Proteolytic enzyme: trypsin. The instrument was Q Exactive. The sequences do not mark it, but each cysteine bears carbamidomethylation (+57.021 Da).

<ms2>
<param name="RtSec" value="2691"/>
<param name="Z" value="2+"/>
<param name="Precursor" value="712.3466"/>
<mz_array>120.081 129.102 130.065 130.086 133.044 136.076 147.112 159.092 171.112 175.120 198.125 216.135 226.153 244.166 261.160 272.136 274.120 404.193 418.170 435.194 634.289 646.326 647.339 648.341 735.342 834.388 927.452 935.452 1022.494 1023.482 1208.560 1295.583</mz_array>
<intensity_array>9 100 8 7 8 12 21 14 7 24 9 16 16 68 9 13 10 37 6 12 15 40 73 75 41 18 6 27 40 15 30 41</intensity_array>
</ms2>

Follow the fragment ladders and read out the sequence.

The precursor's neutral mass is 1422.679 Da, given m/z 712.3466 and charge 2+.

Reading from the C-terminal end, the y series starts at water plus a proton (19.018):
y1 147.112: +128.094 = K
y2 244.166: +97.054 = P
y3 404.193: +160.027 = C(+57.02)
y5 634.289: +230.096 = perhaps E + T, or M + V (order unknown)
y6 735.342: +101.053 = T
y8 935.452: +200.110 = perhaps L/I + S, or T + V (order unknown)
y9 1022.494: +87.042 = S
y10 1208.560: +186.066 = W
y11 1295.583: +87.023 = S
Taking the last y ion from MH+ leaves 128.10 = K

Putting the steps together: KSWS<gap 200.110>T<gap 230.096>CPK. This is not a full sequence.

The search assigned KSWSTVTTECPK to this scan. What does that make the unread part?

Gap 200.110 -> TV (200.116)
Gap 230.096 -> TE (230.090)
The peptide's calculated mass is 1422.681 Da.

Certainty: secure, 99%
Explained peaks: {"y1 +K": 147.112, "y2 +P": 244.166, "y3 +C": 404.193, "y5 +TE": 634.289, "y6 +T": 735.342, "y7 +V": 834.388, "y8 +T": 935.452, "y9 +S": 1022.494, "y10 +W": 1208.560, "y11 +S": 1295.583, "b2 +KS": 216.135, "y1-H2O": 129.102, "y1-NH3": 130.086, "y2-H2O": 226.153, "b2-H2O": 198.125, "int(SW)": 274.120, "imm. C(cam)": 133.044, "imm. W": 159.092}